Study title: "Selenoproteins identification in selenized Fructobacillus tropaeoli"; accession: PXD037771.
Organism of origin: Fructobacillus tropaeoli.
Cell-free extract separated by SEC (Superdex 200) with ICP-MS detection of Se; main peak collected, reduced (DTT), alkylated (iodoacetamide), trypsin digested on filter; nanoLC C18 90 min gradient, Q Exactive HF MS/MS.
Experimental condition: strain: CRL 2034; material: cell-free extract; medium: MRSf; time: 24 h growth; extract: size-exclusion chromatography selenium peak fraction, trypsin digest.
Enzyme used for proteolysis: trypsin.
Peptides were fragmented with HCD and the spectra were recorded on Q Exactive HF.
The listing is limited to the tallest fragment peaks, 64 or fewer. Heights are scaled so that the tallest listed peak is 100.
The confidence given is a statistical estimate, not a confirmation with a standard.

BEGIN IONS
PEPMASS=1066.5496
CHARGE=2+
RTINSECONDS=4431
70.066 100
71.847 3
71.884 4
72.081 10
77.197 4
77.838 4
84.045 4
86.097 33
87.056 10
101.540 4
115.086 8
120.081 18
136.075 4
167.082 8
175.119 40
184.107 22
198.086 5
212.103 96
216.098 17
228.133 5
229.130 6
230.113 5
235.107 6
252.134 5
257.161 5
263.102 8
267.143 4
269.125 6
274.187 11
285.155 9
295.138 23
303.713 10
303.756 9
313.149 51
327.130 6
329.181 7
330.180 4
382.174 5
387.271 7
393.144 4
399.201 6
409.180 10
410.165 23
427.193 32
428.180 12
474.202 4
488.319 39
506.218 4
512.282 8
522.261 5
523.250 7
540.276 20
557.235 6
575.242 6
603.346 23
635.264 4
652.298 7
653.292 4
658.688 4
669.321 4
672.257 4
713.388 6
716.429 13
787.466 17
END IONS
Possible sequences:
  FDPNTNLEETALALDTLVR (prob. 99%)
Modifications: none
Calculated mass: 2131.0797 Da
Matched intensity: 77%
Backbone bonds with an ion: 10 of 18
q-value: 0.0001
Residues the ladder does not order: F1-D2, P3-N4, N6-L12
Marked peaks: {"y1": 175.119, "y2": 274.187, "y3": 387.271, "y4": 488.319, "y5": 603.346, "y6": 716.429, "y7": 787.466, "b2": 263.102, "b4": 474.202, "b5": 575.242, "y2-NH3": 257.161, "b5-H2O": 557.235, "b6-NH3": 672.257, "a2": 235.107, "internal PN-CO": 184.107, "internal NT-H2O": 198.086, "internal PN": 212.103, "internal NT": 216.098, "internal NL": 228.133, "internal PNT-H2O": 295.138, "internal PNT": 313.149, "internal DPN": 327.130, "internal TNL": 329.181, "internal PNTN": 427.193, "internal DPNT": 428.180, "internal PNTNL": 540.276, "internal PNTNLE": 669.321, "imm(P)": 70.066, "imm(V)": 72.081, "imm(E-H2O)": 84.045, "imm(L/I)": 86.097, "imm(N)": 87.056, "imm(F)": 120.081}